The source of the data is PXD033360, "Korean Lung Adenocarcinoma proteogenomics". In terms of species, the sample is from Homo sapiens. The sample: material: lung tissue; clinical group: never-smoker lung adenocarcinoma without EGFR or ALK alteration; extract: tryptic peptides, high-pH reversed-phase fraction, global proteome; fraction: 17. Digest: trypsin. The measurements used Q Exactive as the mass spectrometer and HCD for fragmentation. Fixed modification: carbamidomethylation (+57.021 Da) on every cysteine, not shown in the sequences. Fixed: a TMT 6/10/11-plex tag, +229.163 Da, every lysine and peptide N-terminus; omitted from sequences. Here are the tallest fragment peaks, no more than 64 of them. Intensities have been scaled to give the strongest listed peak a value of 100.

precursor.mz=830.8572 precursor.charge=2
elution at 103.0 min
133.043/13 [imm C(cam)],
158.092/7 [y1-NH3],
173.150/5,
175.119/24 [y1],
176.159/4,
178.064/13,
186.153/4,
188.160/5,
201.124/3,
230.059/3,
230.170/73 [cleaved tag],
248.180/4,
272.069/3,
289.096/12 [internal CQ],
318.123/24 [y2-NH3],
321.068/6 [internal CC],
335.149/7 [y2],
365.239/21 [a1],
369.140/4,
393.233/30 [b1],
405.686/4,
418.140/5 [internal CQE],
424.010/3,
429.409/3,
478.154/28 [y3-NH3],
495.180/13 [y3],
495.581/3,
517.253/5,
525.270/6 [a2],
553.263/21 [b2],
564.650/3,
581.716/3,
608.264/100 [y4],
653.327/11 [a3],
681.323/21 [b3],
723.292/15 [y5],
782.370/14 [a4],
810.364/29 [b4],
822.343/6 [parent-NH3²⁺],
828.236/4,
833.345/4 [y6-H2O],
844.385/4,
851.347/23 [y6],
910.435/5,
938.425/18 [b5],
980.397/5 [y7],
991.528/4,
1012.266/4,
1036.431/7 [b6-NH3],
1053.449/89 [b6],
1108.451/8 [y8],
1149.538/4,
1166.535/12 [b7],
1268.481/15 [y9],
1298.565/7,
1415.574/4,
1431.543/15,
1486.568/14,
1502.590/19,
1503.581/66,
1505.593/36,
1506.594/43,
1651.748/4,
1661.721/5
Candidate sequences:
1. YCQEQDLCCR | secure
Calculated monoisotopic mass: 1659.7006 Da; Precursor mass error: -0.5 ppm; Intensity explained: 68%; Backbone bonds with an ion: 9 of 9; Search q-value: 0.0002; Order not shown by the fragments: none